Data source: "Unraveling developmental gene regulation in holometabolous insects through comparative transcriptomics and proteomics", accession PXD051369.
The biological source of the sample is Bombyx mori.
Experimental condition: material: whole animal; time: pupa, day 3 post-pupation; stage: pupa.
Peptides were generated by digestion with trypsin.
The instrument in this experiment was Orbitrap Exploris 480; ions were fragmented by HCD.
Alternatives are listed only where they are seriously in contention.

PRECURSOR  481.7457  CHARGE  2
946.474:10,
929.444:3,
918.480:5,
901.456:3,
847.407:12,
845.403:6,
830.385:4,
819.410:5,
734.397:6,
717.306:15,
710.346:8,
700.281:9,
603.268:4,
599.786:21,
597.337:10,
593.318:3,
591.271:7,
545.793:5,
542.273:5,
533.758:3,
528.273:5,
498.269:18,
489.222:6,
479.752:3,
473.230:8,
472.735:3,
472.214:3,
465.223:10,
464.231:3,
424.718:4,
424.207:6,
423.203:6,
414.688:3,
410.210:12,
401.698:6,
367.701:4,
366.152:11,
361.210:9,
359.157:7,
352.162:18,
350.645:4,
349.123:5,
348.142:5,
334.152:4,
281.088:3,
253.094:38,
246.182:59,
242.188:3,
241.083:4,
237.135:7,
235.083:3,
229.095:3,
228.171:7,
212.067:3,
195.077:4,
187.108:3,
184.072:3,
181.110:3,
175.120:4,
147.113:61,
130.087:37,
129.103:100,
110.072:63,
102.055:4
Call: NNHVHDVK
Probability: 0.99
PTMs: none
Molecular formula: C40H63N15O13
Calculated monoisotopic mass: 961.4730 Da
Error: +4.0 ppm
Bonds covered: 7 of 7
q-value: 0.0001
Protein match: Arylphorin (733005, Q1HPP4)
Observed mass: 961.477 Da
Fragment annotation: {"immonium H": 110.072, "y1-H2O": 129.103, "y1-NH3": 130.087, "y1": 147.113, "b2-NH3": 212.067, "y2-H2O": 228.171, "b2": 229.095, "int. HV": 237.135, "y2": 246.182, "int. HD": 253.094, "b3-H2O": 348.142, "b3-NH3": 349.123, "b6-NH3 2+": 350.645, "int. VHD": 352.162, "b6 2+": 359.157, "y3": 361.210, "b3": 366.152, "y6 2+": 367.701, "y7 2+": 424.718, "b4": 465.223, "precursor-H2O 2+": 472.735, "precursor-NH3 2+": 473.230, "int. HVHD": 489.222, "y4": 498.269, "y5": 597.337, "b6-NH3": 700.281, "b6": 717.306, "y6": 734.397}